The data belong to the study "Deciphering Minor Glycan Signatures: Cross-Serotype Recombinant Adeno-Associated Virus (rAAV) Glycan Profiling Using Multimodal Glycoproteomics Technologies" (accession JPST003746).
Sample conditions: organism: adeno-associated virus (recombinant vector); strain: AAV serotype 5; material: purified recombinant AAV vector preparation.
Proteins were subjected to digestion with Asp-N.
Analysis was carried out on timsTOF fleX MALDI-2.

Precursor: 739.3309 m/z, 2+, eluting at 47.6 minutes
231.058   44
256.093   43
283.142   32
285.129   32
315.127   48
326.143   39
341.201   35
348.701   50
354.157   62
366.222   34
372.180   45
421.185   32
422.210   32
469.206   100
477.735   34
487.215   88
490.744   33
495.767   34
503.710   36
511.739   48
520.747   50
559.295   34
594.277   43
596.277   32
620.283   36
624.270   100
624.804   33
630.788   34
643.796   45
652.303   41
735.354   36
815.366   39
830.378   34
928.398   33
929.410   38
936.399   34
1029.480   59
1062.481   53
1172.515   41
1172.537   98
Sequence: DDGKAHFSISNSAE
P(correct): 0.90
Not ruled out: none
Modified residues: none; Calculated monoisotopic mass: 1476.6481 Da; Precursor error: -0.6 ppm; Share of listed intensity explained: 35%; Bond coverage: 6 of 13; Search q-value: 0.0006; Neutral mass: 1476.647 Da; Order taken from the database: G3-K4, F7-S8, I9-N11, S12-E14
Ion assignments:
- 231.06: b2
- 421.19: b8-NH3(2+)
- 469.21: b5-H2O
- 487.22: b5
- 520.75: b10-H2O(2+)
- 596.28: a6
- 620.28: y6
- 624.27: b6
- 1062.48: y10
- 1172.54: b11